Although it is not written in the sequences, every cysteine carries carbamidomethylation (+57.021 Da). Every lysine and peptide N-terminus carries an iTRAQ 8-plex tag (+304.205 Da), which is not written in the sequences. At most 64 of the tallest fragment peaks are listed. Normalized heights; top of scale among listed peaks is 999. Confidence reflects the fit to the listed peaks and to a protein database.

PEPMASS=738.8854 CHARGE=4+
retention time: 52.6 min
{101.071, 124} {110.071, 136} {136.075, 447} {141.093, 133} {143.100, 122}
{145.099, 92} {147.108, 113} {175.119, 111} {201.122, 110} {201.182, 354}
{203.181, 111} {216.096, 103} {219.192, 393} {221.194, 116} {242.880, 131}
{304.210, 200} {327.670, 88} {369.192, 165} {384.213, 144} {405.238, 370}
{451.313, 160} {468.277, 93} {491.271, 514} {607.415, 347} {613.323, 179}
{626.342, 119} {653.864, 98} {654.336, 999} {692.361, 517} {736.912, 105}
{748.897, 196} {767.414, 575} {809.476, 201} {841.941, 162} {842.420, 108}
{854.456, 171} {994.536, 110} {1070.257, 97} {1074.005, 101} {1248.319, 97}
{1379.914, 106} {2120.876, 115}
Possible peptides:
#1 GEYLSSSQLDALSAMVADSN(deam)KR isolated at M+1: 90%
Modified residues: deamidation on N20; Chemical formula: C111[13C]14H207N33[15N]2O44S; Explained intensity: 62%; Backbone bonds with an ion: 11 of 21; Precursor neutral mass: 2951.512 Da (M+1 peak); Order taken from the database: G1-E2, S6-L9, D10-A11, S13-A14, M15-D18, S19-N20
Explained peaks: {"101.071": "imm(Q)", "136.075": "imm(Y)", "175.119": "y1", "201.122": "int. LS", "216.096": "int. SQ", "304.210": "y2++", "405.238": "y4++", "491.271": "b2", "607.415": "y2", "613.323": "y8++", "626.342": "a3", "654.336": "b3", "692.361": "y10++", "748.897": "y11++", "767.414": "b4", "809.476": "y4", "841.941": "y13++", "854.456": "b5"}

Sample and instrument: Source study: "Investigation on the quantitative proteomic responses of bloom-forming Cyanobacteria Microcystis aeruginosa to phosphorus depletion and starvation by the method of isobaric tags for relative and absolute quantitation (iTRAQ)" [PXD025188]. Species of origin: Microcystis aeruginosa. Experimental condition: strain: FACHB-905; material: cells; medium: BG-11 with varied phosphorus; time: 7 days; mixed conditions: phosphorus 5.4 mg/L (2 replicates), 0.054 mg/L (3 replicates), 0 mg/L (3 replicates); fraction: SCX fraction 10. Proteins were subjected to digestion with trypsin. MS2 spectra: HCD, acquired on Q Exactive HF.